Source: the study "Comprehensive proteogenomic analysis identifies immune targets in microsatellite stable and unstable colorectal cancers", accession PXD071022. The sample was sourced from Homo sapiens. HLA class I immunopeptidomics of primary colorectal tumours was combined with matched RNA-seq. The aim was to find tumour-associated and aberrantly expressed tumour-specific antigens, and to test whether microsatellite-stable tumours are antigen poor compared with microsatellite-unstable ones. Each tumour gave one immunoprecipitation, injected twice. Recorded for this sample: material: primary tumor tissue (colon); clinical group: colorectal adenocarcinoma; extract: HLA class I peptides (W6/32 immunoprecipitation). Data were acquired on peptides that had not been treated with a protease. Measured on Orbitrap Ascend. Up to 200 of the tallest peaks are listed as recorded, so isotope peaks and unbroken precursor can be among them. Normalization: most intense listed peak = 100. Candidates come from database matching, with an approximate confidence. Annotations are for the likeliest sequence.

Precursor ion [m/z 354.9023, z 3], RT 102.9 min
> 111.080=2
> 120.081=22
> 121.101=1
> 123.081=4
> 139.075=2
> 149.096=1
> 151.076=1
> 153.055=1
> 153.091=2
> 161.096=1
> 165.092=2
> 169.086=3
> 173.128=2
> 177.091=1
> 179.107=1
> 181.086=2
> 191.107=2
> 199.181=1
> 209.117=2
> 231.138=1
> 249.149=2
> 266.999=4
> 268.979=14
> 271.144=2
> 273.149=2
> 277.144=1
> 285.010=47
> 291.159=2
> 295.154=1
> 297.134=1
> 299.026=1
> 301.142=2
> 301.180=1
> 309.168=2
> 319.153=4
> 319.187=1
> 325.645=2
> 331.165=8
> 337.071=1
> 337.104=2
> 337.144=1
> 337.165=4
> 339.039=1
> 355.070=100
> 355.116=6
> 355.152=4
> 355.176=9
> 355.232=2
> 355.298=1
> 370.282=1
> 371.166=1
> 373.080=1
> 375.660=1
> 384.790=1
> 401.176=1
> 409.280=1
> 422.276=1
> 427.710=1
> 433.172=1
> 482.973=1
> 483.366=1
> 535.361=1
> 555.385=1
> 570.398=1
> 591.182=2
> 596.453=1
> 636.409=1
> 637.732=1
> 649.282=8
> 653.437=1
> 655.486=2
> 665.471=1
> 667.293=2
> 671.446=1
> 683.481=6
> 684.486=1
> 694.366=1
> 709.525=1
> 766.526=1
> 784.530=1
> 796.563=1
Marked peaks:
| m/z | ion |
|---|---|
| 370.282 | b3 +KKL |
| 483.366 | b4 +L |
| 570.398 | b5 +S |
| 683.481 | b6 +L |
| 796.563 | b7 +L |
| 665.471 | b6-H2O |
| 655.486 | a6 |
| 120.081 | immonium F |
| 684.486 | b6 isotope |
Peptide: KKLLSLLTF (confidence 95%)
PTMs: none
Molecular formula: C52H91N11O12
Calculated mass: 1061.6849 Da
Precursor mass error: +0.2 ppm
Bonds covered: 5 of 8